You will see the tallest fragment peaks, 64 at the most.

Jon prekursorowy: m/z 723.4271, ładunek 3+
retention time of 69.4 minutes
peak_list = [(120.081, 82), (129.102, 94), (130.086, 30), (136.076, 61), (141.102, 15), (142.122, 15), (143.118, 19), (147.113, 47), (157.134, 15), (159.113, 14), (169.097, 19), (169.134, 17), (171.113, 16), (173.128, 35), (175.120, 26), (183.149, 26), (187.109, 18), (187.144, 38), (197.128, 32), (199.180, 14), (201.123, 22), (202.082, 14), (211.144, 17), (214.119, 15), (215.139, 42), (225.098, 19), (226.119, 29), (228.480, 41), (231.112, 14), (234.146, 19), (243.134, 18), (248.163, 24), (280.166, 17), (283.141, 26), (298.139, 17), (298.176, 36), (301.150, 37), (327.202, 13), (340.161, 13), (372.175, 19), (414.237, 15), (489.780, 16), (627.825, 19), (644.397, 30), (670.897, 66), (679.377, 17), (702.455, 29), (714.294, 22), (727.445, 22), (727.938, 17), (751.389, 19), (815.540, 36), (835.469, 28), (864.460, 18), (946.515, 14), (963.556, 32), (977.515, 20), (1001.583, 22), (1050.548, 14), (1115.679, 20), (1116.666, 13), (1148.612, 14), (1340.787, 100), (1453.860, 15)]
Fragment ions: 147.113 is y1 +K, 248.163 is y2 +T, 702.455 is y7, 815.540 is y8 +L, 1115.679 is y11 +NSV, 1340.787 is y13 +PQ, 670.897 is y13 2+, 1453.860 is y14 +L, 727.445 is y14 2+, 215.139 is b2 +IT, 129.102 is y1-H2O, 130.086 is y1-NH3, 197.128 is b2-H2O, 298.176 is b3-H2O, 187.144 is a2, 214.119 is GGV internal, 283.141 is VNS-H2O internal, 301.150 is VNS internal, 327.202 is VLGG internal, 340.161 is PQN internal, 414.237 is NSVL internal
Proposed peptides:
1. ITTVNSVLPQNSVLGGVLKTK: good, 90%
Modified residues: none
Theoretical neutral mass: 2167.2576 Da
Mass error: +0.9 ppm
Observed mass: 2167.259 Da
Stretches of unproven order: I1-T2, T3-V7, P9-Q10, N11-V13, G15-K19

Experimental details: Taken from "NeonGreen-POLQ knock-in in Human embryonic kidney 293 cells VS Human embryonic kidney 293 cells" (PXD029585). Sample: Homo sapiens. Nuclear extracts (5 mg) immunoprecipitated with mNeonGreen-Trap magnetic agarose beads, on-bead trypsin/LysC digestion, C18 StageTip desalting; label-free nanoLC-MS/MS on Orbitrap Exploris 480. Sample details: strain: HEK-293T; material: nuclear extract; extract: mNeonGreen-Trap immunoprecipitation. Protease used: trypsin. The mass spectrometer used was Orbitrap Exploris 480, with HCD as the fragmentation method.